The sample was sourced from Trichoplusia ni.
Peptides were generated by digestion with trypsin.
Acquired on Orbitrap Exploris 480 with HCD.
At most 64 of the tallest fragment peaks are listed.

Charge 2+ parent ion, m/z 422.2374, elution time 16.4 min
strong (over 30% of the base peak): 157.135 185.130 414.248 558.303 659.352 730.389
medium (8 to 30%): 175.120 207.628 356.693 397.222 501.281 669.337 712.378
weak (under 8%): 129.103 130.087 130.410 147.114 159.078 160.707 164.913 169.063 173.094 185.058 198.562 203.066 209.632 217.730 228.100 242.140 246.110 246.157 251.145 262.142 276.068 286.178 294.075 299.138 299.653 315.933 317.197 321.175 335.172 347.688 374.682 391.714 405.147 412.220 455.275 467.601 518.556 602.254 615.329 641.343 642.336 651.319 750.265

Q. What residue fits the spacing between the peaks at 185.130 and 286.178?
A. The difference is 101.048, which corresponds to threonine (T), residue mass 101.048.

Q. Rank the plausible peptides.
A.
* LATGSPAAR, secure, 99%

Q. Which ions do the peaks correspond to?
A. 175.120 = y1, 246.157 = y2, 317.197 = y3, 414.248 = y4, 207.628 = y4 2+, 501.281 = y5, 251.145 = y5 2+, 558.303 = y6, 659.352 = y7, 730.389 = y8, 185.130 = b2, 286.178 = b3, 397.222 = y4-NH3, 242.140 = y5-H2O 2+, 641.343 = y7-H2O, 321.175 = y7-H2O 2+, 712.378 = y8-H2O, 356.693 = y8-H2O 2+, 412.220 = b5-H2O, 157.135 = a2, 159.078 = int(TG), 173.094 = int(AT), 228.100 = int(TGS-H2O), 246.110 = int(TGS)

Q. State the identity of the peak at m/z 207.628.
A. The peak at m/z 207.628 is assigned to y4 2+, which represents the last 4 residues (PAAR), charge 2+.

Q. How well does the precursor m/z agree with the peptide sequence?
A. Compared with the calculated m/z (422.2378), the error amounts to -0.9 ppm.

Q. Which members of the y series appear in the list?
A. y1, y2, y3, y4, y5, y6, y7 and y8.

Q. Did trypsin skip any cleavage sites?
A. It has none.